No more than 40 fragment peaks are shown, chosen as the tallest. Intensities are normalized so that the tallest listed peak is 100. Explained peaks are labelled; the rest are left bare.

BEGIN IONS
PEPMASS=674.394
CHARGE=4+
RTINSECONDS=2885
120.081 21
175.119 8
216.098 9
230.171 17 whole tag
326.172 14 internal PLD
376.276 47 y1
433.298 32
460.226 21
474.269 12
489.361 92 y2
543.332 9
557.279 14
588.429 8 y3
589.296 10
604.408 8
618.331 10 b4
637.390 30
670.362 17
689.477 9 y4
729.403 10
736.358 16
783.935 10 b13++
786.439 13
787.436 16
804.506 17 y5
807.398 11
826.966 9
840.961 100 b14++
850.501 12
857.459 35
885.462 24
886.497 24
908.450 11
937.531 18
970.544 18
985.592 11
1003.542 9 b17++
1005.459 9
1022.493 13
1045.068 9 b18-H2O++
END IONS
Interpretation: (+229.16)-STEAPLIIRPDSGNPLDTVLK(+229.16) [fairly confident]
Elemental formula: C114[13C]8H206N28[15N]2O37 | Calculated monoisotopic mass: 2693.5369 Da | Bonds covered: 8 of 20 | Measured neutral mass: 2693.547 Da

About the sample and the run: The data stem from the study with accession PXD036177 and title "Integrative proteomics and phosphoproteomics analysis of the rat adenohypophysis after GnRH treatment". Species sampled: Rattus norvegicus. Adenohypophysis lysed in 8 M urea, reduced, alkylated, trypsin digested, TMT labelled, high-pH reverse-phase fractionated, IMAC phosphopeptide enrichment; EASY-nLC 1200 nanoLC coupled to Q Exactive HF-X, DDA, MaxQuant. Recorded for this sample: material: adenohypophysis; multiplexed conditions: negative control and GnRH (gonadorelin) treated. Cleavage enzyme: trypsin. Fragmentation | HCD.